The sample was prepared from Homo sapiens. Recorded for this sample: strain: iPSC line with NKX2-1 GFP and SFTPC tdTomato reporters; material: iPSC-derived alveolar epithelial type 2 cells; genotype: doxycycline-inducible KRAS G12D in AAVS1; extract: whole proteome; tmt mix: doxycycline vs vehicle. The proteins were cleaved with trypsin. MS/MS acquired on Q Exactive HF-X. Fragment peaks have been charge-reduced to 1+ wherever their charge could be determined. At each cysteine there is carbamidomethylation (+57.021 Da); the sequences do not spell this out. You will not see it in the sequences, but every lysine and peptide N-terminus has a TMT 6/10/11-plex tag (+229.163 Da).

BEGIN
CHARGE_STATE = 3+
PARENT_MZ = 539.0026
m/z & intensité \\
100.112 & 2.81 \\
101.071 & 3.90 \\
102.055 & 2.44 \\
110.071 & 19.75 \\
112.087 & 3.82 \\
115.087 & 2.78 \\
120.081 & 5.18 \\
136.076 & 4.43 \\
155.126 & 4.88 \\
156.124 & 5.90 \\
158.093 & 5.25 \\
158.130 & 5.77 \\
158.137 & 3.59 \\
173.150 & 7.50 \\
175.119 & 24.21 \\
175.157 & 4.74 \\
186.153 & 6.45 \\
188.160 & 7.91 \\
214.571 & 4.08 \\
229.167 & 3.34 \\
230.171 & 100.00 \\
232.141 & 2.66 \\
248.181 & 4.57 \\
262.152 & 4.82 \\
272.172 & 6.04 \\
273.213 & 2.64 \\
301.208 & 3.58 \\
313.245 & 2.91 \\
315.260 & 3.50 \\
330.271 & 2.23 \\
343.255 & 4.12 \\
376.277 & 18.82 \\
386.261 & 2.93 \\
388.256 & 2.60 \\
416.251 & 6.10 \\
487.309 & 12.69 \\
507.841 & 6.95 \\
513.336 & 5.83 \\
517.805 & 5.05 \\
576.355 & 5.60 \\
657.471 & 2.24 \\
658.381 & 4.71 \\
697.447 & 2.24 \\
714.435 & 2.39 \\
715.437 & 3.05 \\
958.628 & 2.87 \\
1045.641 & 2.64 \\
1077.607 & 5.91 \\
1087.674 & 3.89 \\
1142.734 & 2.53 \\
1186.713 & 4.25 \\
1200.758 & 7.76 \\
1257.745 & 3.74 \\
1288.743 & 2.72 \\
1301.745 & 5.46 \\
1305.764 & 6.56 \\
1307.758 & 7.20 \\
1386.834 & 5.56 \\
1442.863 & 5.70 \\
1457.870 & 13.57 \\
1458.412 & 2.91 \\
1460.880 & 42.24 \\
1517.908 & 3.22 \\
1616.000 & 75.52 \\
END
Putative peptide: WIESKHK
Match probability: 90%
PTMs: only the fixed ones; Chemical formula: C67[13C]12H126N15[15N]3O17; Intensity explained: 29%; Backbone bonds with an ion: 4 of 6; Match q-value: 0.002; Order taken from the database: I2-E3, S4-K5
Fragment annotation: 102.055 = immonium E, 110.071 = immonium H, 230.171 = whole tag, 376.277 = y1, 388.256 = a1, 416.251 = b1, 513.336 = y2, 658.381 = b3